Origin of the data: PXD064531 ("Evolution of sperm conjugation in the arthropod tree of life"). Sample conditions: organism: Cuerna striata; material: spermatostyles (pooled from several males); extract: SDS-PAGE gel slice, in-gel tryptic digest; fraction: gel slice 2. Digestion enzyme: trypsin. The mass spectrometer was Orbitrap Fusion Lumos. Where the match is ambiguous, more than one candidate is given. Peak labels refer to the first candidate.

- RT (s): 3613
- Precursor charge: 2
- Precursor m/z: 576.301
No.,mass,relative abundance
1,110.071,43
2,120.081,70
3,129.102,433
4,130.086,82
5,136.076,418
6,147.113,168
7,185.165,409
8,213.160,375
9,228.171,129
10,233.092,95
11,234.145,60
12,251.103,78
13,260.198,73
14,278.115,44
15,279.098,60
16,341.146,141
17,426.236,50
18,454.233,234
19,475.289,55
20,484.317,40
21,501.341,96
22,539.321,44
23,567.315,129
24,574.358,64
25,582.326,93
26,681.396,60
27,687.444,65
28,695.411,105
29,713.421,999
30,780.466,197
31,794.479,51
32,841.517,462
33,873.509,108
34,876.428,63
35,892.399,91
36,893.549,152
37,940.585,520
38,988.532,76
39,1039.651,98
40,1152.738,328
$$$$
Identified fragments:
147.113  y1 +K
234.145  y2 +S
475.289  y4 +QI
574.358  y5 +V
687.444  y6 +L
873.509  y8 +GE
988.532  y9 +D
279.098  b2 +YD
129.102  y1-H2O
130.086  y1-NH3
251.103  a2
136.076  imm(Y)
Ranking:
  YDGELVQISK (confidence 99%)
Modifications: none
Matched intensity: 24%
Measured neutral mass: 1150.587 Da